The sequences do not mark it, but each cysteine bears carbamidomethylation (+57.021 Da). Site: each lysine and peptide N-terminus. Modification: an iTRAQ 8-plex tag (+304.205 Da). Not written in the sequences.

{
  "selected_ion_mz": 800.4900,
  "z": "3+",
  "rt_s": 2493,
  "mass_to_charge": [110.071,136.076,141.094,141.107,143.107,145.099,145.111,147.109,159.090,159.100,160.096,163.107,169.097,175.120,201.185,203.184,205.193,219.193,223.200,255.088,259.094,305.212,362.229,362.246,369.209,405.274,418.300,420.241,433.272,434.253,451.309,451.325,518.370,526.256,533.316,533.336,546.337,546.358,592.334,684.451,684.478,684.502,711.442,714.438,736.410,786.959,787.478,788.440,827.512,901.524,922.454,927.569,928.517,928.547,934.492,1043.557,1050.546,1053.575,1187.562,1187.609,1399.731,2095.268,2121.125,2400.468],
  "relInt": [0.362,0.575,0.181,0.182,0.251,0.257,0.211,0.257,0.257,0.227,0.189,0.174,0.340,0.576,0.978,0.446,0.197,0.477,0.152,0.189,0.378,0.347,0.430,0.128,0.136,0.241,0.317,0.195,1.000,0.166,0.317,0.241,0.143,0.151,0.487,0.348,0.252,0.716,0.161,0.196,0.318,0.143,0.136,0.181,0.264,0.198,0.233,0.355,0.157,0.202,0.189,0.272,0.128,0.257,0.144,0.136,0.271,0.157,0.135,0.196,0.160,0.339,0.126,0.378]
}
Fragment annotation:
- y1, 175.120
- tag ion, 305.212
- b1, 362.229
- a2, 405.274
- b2, 433.272
- a3, 518.370
- b3, 546.358
- y6, 684.478
- b5, 714.438
- y11++, 786.959
- y14++, 927.569
- y8, 928.547
- y9, 1043.557
- b15-NH3, 2095.268
Shortlist:
* GAIPALPKDEDVLALIR: 99%
Modifications: only the fixed ones | Formula: C95[13C]14H187N27[15N]2O30 | Calculated monoisotopic mass: 2398.4409 Da | Precursor mass error: +3.0 ppm | Share of listed intensity explained: 29% | Cleavages seen: 9 of 16 | Measured neutral mass: 2398.448 Da | Residues the ladder does not order: P4-A5, P7-K8, E10-D11, V12-I16

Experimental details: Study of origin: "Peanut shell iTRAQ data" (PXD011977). The sample derives from Arachis hypogaea. Sample details: run type: fraction series; material: shell; extract: high-pH reversed-phase peptide fraction; itraq channels: mixed treatment conditions. Peptides were produced with trypsin as the protease. The mass spectrometer was TripleTOF 5600.